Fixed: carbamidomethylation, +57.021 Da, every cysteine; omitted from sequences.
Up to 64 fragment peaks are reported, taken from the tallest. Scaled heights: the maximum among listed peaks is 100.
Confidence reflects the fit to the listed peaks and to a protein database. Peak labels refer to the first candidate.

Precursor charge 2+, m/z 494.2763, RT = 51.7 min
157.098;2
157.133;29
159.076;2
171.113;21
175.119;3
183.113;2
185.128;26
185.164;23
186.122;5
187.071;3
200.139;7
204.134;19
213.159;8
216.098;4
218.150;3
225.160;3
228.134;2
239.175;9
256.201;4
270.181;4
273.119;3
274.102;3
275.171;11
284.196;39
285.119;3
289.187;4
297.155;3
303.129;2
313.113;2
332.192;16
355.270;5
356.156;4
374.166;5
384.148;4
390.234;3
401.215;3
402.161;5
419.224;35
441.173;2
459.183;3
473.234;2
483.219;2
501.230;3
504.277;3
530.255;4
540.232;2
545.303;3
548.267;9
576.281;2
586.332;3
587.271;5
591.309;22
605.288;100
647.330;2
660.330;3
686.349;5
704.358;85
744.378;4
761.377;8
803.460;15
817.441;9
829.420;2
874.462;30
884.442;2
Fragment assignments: {"157.098": "internal VG", "159.076": "internal GE-CO", "171.113": "b2", "185.164": "internal IV-CO", "186.122": "y2-H2O", "187.071": "internal GE", "204.134": "y2", "213.159": "internal IV", "216.098": "internal SGA", "256.201": "a3", "270.181": "internal GIV", "273.119": "internal SGAG", "274.102": "internal GES", "275.171": "y3", "284.196": "b3", "332.192": "y4", "401.215": "y5-H2O", "419.224": "y5", "530.255": "y6-H2O", "548.267": "y6", "605.288": "y7", "686.349": "y8-H2O", "704.358": "y8", "817.441": "y9", "874.462": "y10"}
Best candidate: LGIVGESGAGK
P(correct): 99%
Not ruled out: none found
Molecular formula: C42H74N12O15 | Theoretical neutral mass: 986.5397 Da | Precursor error: -1.6 ppm | Intensity explained: 68% | Bonds covered: 9 of 10 | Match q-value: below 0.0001 | Protein: Oligopeptide/dipeptide ABC transporter, ATP-binding protein (SPO3777, Q5LLY8) | Neutral mass: 986.538 Da
Another precursor seems to contribute: ALVLSNTAAK, charge 2, m/z 494.30; its peaks: b2 185.128, y2 218.150, y3 289.187, y4 390.234, y5 504.277, y6 591.309, y8 803.460

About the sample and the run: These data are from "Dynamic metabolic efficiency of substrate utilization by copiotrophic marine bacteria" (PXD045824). The study's record names Alteromonas macleodii and Ruegeria pomeroyi DSS-3. Two copiotrophic marine bacteria, Ruegeria pomeroyi DSS-3 and Alteromonas macleodii MIT1002, were grown in batch culture on glucose, acetate, or both at equal carbon equivalents. Growth, uptake, respiration and gene and protein expression were followed through the growth cycle to understand determinants of bacterial growth and carbon use efficiency. Proteomes of biological triplicates were measured by label-free LC-MS/MS. Protease for the digest: trypsin. Source instrument: Orbitrap Fusion.